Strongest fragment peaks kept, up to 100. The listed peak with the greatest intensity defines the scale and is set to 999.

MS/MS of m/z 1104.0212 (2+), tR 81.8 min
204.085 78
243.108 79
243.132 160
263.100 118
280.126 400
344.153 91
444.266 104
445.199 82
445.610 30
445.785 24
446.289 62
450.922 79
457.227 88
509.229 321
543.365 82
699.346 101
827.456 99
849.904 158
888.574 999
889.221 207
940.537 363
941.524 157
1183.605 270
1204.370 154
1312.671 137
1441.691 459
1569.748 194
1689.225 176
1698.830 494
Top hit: ELVDLEKINEEEQETGANF (prob. 0.99)
Modified residues: none; Calculated mass: 2206.0277 Da; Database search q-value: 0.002; Taxon: Caenorhabditis elegans; Order taken from the database: E1-L2, V3-D4, L5-E6, N9-E10, T15-A17, N18-F19
Peak labels: 243.108: internal-GAN; 243.132: b2; 263.100: y2-NH3; 280.126: y2; 344.153: internal-TGAN; 457.227: b4; 509.229: y5; 699.346: b6; 827.456: b7; 849.904: b14++; 940.537: b8; 1183.605: b10; 1312.671: b11; 1441.691: b12; 1569.748: b13; 1698.830: b14

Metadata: The analysed material came from Caenorhabditis elegans. Conditions of this sample: material: whole worms (adult hermaphrodites); time: day 2 of adulthood; medium: liquid culture with E. coli OP50; extract: methanol/water/acetic acid peptide extract, delipidated, size-excluded, C18 desalted. A protease was not used on the sample before the peptides were measured. Instrument of acquisition: Q Exactive.